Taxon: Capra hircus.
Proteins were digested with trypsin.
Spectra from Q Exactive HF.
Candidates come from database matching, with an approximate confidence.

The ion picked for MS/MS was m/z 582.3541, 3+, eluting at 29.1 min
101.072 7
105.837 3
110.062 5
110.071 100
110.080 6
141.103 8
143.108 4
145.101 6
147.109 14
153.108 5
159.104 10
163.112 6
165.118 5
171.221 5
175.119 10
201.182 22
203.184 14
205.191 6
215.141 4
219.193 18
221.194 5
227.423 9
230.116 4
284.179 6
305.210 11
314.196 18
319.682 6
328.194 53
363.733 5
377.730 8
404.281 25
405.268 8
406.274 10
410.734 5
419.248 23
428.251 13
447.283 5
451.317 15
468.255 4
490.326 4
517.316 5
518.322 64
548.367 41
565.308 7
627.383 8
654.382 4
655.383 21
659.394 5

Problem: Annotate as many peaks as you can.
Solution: y1 at 451.32, y2 at 548.37, b1 at 404.28, b2 at 518.32, b3 at 655.38, b3++ at 328.19, b4++ at 377.73, b5++ at 428.25, y3-NH3 at 659.39, b3-NH3++ at 319.68, b5-H2O++ at 419.25, a2 at 490.33, a3 at 627.38, immonium Q at 101.07, immonium H at 110.07, whole tag at 305.21

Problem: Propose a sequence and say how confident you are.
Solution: [iTRAQ8plex]-VNHVTLTQPK[iTRAQ8plex] 99%

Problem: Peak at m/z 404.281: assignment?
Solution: For m/z 404.281, the assignment is b1: the first residue (V), charge 1+.